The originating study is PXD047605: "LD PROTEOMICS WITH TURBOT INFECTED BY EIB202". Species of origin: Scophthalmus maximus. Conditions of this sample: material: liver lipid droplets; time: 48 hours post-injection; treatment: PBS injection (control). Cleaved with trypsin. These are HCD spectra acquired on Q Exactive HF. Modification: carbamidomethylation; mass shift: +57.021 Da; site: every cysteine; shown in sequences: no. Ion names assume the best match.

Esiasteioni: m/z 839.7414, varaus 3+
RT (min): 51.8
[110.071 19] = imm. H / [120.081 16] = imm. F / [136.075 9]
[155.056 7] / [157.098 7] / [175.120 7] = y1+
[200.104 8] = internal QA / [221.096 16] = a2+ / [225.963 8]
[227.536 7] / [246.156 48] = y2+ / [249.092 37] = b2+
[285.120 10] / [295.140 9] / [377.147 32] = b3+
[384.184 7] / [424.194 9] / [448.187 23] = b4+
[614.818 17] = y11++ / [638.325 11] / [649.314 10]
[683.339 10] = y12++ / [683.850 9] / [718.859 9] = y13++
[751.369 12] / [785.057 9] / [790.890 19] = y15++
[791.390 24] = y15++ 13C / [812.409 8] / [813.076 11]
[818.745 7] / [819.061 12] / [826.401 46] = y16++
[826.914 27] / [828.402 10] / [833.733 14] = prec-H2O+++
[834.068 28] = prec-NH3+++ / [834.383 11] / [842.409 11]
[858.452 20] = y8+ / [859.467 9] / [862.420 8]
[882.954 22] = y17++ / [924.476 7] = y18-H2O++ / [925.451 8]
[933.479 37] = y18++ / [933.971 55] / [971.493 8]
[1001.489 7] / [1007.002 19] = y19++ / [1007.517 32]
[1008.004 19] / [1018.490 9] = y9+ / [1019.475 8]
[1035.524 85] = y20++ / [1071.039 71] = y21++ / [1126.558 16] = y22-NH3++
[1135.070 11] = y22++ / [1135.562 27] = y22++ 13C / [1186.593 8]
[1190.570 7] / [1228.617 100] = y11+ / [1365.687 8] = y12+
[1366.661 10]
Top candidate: M[Oxidation]TQAGFTIAGSAHPICPVMLGDAR 0.99
Modified residues: oxidation on M1; Mass error: +2.0 ppm; Measured neutral mass: 2516.202 Da